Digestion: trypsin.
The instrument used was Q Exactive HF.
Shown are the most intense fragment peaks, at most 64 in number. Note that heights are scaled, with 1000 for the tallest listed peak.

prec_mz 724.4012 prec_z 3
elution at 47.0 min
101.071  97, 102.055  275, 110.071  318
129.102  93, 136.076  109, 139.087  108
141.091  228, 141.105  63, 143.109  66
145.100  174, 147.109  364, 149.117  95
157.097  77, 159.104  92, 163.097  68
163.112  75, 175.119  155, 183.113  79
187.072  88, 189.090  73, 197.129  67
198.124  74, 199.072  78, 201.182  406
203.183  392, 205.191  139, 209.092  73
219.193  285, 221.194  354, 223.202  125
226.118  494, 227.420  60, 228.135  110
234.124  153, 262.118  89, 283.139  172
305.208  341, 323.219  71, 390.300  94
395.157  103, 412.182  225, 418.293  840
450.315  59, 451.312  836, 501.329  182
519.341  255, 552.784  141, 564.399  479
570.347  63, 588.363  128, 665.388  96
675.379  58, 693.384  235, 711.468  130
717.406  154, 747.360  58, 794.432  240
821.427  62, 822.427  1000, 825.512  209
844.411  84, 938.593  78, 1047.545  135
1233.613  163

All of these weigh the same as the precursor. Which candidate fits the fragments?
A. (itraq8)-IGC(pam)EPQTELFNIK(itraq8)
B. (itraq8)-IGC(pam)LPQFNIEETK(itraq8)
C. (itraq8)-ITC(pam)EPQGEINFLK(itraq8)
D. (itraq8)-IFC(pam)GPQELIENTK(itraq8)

(C)
The number of matched b and y ions is 6 for A, 2 for B, 12 for C and 2 for D.

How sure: 90%
Fragment matches: 101.07 imm. Q, 102.06 imm. E, 283.14 internal PQG, 390.30 a1, 412.18 internal EPQG, 418.29 b1, 451.31 y1, 501.33 b2-H2O, 519.34 b2, 564.40 y2, 665.39 a3, 675.38 y9++, 693.38 b3, 711.47 y3, 794.43 a4, 822.43 b4, 825.51 y4, 938.59 y5, 1047.55 b6, 1233.61 b8